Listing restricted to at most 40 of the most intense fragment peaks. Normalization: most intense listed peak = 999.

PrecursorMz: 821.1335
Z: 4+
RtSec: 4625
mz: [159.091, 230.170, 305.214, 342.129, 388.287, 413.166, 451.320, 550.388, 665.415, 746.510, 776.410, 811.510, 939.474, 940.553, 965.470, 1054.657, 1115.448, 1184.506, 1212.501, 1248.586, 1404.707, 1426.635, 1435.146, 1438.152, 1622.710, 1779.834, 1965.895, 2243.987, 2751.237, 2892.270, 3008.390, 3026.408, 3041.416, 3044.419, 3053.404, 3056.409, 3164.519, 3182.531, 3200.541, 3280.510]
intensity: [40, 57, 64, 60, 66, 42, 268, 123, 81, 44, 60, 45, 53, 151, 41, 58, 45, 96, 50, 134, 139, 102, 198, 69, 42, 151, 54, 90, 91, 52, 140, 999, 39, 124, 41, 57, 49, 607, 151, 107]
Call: [+304.2071]-ENVEYIEREES[+79.9663]DGEYDEFGRK[+304.2071] [85%]
Mods: a TMTpro tag on the N-terminus, phosphorylation on S11 and a TMTpro tag on K21; Error: -0.3 ppm; Explained intensity: 22%; Cleavages seen: 6 of 20; Species: Mus musculus; Measured neutral mass: 3280.505 Da
Ion assignments: intact tag = 305.214; y1 = 451.320; b4 = 776.410; y4 = 811.510; b5 = 939.474; y5 = 940.553; y9 = 1404.707; b12-H3PO4 = 1779.834; b14-H3PO4 = 1965.895; b16-H3PO4 = 2243.987

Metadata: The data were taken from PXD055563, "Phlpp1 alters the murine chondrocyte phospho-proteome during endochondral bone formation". organism=Mus musculus. enzyme=trypsin. MS/MS acquired on Orbitrap Fusion Lumos.